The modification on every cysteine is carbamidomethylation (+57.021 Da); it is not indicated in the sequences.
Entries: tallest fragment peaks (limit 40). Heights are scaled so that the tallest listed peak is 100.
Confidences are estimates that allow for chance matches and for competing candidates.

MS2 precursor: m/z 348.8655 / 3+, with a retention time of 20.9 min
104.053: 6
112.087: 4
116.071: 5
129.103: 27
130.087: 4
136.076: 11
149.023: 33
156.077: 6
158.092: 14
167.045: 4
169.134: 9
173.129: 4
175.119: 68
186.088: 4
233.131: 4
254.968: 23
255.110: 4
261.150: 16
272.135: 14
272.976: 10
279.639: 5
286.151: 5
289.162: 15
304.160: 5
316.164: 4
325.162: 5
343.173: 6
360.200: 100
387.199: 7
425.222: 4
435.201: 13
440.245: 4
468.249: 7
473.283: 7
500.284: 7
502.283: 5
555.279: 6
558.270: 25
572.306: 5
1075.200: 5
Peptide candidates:
1. KLENSLANR, 0.99
Mods: none
Elemental formula: C43H77N15O15
Calculated mass: 1043.5724 Da
Share of listed intensity explained: 49%
Backbone bonds with an ion: 4 of 8
Residues the ladder does not order: K1-S5
Marked peaks: 112.087 -> imm(R-NH3), 158.092 -> y1-NH3, 175.119 -> y1, 186.088 -> int. AN, 272.135 -> y2-NH3, 289.162 -> y2, 343.173 -> y3-NH3, 360.200 -> y3, 468.249 -> b4-NH3, 473.283 -> y4, 555.279 -> b5-NH3, 572.306 -> b5

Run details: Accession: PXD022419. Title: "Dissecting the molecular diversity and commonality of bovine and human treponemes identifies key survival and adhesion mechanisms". Sample conditions: material: cell pellet. The sample was digested using trypsin. The mass spectrometer used for acquisition was Q Exactive.